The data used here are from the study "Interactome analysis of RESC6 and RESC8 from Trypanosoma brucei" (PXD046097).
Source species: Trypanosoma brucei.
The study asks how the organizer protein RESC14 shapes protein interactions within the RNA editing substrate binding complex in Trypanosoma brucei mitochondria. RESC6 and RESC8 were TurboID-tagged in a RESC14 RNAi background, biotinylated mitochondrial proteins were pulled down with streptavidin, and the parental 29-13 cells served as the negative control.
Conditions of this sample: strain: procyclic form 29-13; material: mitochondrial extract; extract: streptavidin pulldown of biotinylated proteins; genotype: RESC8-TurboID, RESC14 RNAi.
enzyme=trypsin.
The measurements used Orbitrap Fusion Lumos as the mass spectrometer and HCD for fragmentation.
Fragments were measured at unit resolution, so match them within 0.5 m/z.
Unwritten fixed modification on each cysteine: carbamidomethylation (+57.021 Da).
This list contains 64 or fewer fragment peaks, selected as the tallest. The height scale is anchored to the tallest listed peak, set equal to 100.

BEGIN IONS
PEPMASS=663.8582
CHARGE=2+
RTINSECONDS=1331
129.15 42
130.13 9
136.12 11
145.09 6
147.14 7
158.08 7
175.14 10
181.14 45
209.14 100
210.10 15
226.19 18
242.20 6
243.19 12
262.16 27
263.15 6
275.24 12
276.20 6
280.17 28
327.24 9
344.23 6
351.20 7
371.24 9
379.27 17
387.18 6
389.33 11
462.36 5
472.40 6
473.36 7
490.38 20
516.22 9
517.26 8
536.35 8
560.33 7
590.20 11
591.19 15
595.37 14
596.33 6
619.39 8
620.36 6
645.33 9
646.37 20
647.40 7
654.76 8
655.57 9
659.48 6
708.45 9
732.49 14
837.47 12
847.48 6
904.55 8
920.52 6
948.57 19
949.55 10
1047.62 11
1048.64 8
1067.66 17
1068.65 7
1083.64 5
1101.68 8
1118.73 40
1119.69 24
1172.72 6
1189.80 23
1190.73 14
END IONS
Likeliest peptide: HAAVTDLETNKK
Match confidence: almost certain
Not ruled out: nothing close
Formula: C56H95N17O20 | Error: +6.0 ppm | Species: Trypanosoma brucei | Order taken from the database: none
Identified fragments:
147.14 → y1
275.24 → y2
389.33 → y3
490.38 → y4
619.39 → y5
732.49 → y6
847.48 → y7
948.57 → y8
1047.62 → y9
1118.73 → y10
1189.80 → y11
209.14 → b2
280.17 → b3
379.27 → b4
595.37 → b6
708.45 → b7
837.47 → b8
129.15 → y1-H2O
371.24 → y3-H2O
472.40 → y4-H2O
473.36 → y4-NH3
1101.68 → y10-NH3
1172.72 → y11-NH3
262.16 → b3-H2O
462.36 → b5-H2O
920.52 → b9-H2O
181.14 → a2
351.20 → a4
596.33 → b6 M+1
949.55 → y8 M+1
1048.64 → y9 M+1
1119.69 → y10 M+1
1190.73 → y11 M+1